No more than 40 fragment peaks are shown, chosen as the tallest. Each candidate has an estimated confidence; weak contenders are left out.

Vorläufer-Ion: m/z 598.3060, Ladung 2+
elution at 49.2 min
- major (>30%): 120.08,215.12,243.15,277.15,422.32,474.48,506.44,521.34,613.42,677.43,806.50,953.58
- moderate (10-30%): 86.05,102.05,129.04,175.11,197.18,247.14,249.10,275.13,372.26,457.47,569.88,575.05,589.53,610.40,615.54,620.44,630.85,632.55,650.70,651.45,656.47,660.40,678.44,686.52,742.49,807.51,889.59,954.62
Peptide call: ELFEGVVM[Oxidation]QK, 99%
Chemical formula: C53H86N12O17S | Matched intensity: 56% | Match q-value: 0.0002 | From protein: Myosin E (TGME49_239560, A0A125YIV9) | Residues: 635-644 | Neutral mass: 1194.597 Da | Residues whose order the peaks leave open: E1-L2, Q9-K10
Assigned peaks: 120.08 (Imm-F), 677.43 (y6+), 215.12 (a2+), 806.50 (y7+), 521.34 (y4+), 243.15 (b2+), 422.32 (y3+), 953.58 (y8+), 86.05 (Imm-L/I), 678.44 (y6+ isotope), 954.62 (y8+ isotope), 275.13 (y2+), 372.26 (b3-H2O+), 807.51 (y7+ isotope), 589.53 (precursor-H2O++), 620.44 (y5+), 660.40 (y6-NH3+), 102.05 (a1+)

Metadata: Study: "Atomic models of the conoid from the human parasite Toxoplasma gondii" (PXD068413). The specimen is from Toxoplasma gondii. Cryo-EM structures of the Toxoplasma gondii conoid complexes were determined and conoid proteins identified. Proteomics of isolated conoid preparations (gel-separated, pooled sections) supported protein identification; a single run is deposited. The peptides result from digestion with trypsin. Instrument of acquisition: Orbitrap Eclipse. Fragment m/z values are accurate only to about 0.5.